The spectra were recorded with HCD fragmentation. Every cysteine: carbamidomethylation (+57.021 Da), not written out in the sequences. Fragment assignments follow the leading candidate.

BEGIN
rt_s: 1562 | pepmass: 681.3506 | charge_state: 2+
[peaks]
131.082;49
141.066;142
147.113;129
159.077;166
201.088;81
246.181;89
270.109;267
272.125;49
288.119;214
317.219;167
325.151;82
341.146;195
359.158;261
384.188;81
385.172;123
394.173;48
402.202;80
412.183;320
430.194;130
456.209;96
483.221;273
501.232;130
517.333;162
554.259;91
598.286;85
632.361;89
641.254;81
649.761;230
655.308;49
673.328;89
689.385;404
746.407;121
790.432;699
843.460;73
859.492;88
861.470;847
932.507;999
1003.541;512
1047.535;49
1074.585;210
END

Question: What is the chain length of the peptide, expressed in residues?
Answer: 15 residues.

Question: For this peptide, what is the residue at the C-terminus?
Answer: It is lysine (K).

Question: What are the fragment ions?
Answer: 147.11 = y(1)+ | 246.18 = y(2)+ | 317.22 = y(3)+ | 517.33 = y(5)+ | 632.36 = y(6)+ | 689.39 = y(7)+ | 790.43 = y(8)+ | 861.47 = y(9)+ | 932.51 = y(10)+ | 1003.54 = y(11)+ | 1074.59 = y(12)+ | 159.08 = b(2)+ | 288.12 = b(3)+ | 359.16 = b(4)+ | 430.19 = b(5)+ | 501.23 = b(6)+ | 843.46 = y(9)-H2O+ | 141.07 = b(2)-H2O+ | 270.11 = b(3)-H2O+ | 341.15 = b(4)-H2O+ | 412.18 = b(5)-H2O+ | 483.22 = b(6)-H2O+ | 554.26 = b(7)-H2O+ | 655.31 = b(8)-H2O+ | 131.08 = a(2)+ | 402.20 = a(5)+ | 201.09 = internal EA | 272.13 = internal EAA

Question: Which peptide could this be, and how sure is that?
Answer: GTEAAAATGDSIAVK (prob. 99%)

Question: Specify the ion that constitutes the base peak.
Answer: m/z 932.507 is assigned as y(10)+, that is, the last 10 residues (AATGDSIAVK), charge 1+.

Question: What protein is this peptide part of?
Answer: Serpin B11 (SERPINB11, Q96P15), residues 343 to 357.